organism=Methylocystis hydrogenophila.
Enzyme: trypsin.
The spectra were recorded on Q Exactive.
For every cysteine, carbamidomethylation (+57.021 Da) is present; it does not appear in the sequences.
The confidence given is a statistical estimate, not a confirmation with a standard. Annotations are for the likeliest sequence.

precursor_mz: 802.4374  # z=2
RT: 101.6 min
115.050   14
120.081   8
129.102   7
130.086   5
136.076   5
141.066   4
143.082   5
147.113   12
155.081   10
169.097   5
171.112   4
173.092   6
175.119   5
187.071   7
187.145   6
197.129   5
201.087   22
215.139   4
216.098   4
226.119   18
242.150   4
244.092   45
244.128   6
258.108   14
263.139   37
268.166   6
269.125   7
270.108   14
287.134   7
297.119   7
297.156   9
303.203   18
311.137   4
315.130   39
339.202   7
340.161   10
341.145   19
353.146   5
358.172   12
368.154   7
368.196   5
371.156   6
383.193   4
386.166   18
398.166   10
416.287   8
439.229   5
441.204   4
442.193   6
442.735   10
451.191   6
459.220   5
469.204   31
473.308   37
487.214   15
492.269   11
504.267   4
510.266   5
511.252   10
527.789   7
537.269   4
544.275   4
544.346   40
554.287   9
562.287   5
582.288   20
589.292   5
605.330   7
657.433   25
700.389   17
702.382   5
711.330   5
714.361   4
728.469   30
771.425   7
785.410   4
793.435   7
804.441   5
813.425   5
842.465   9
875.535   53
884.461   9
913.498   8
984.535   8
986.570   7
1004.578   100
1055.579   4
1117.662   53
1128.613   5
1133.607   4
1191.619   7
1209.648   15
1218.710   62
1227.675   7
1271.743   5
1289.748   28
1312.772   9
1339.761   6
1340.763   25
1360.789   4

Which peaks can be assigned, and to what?
y1 147.113, y3 303.203, y4 416.287, y5 473.308, y6 544.346, y7 657.433, y8 728.469, y9 875.535, y10 1004.578, y11 1117.662, y12 1218.710, y13 1289.748, y14 1360.789, b2 115.050, b3 244.092, b4 315.130, b5 386.166, b6 487.214, y1-H2O 129.102, y1-NH3 130.086, y10-H2O 986.570, y13-H2O 1271.743, b4-H2O 297.119, b5-H2O 368.154, b6-H2O 469.204, b7-H2O 582.288, b8-H2O 711.330, a3 216.098, a4 287.134, a5 358.172, a6 459.220, precursor-H2O++ 793.435, int AA 143.082, int AT-H2O 155.081, int GL 171.112, int AT 173.092, int GE 187.071, int TI-CO 187.145, int TI-H2O 197.129, int EA 201.087, int TI 215.139, int AAT-H2O 226.119, int IAG 242.150, int AAT 244.128, int GEA 258.108, imm. F 120.081

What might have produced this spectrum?
GGEAATIEFAIAGLGVK
Confidence: confident
Next best: -